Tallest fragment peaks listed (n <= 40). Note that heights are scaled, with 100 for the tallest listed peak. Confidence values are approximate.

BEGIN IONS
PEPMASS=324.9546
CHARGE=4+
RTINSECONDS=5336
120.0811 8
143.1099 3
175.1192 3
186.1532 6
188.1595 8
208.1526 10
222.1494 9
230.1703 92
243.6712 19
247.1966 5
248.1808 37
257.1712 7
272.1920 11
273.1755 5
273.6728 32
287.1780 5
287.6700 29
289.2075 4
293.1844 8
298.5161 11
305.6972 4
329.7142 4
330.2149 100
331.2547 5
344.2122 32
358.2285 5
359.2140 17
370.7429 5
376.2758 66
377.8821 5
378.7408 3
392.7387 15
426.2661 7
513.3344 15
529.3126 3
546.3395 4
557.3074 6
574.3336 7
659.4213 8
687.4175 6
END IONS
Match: [+229.1629]-RGMLPHK[+229.1629]
Probability correct: 98%
Mods: a TMT 6/10/11-plex tag on the N-terminus and a TMT 6/10/11-plex tag on K7
Chemical formula: C52[13C]8H103N15[15N]2O12S
Calculated monoisotopic mass: 1295.7902 Da
Precursor mass error: -0.7 ppm
Matched intensity: 49%
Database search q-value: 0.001
Protein match: Large ribosomal subunit protein uL13 (RPL13A, P40429)
Position in protein: 85-91
Species: Homo sapiens
Specificity: one end was not made by the enzyme
Order not shown by the fragments: R1-G2
Fragment assignments:
m/z 222.1494: b2++
m/z 230.1703: whole tag
m/z 257.1712: y2++
m/z 287.6700: b3++
m/z 305.6972: y3++
m/z 344.2122: b4++
m/z 376.2758: y1
m/z 392.7387: b5++
m/z 426.2661: b2-NH3
m/z 513.3344: y2
m/z 546.3395: a3
m/z 557.3074: b3-NH3
m/z 574.3336: b3
m/z 659.4213: a4
m/z 687.4175: b4

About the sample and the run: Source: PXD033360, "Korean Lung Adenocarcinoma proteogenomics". The sample was obtained from Homo sapiens. Experimental condition: material: lung tissue; clinical group: never-smoker lung adenocarcinoma without EGFR or ALK alteration; extract: tryptic peptides, high-pH reversed-phase fraction, global proteome; fraction: 22. Protein cleavage by trypsin. Precursors were fragmented using HCD; instrument: Q Exactive.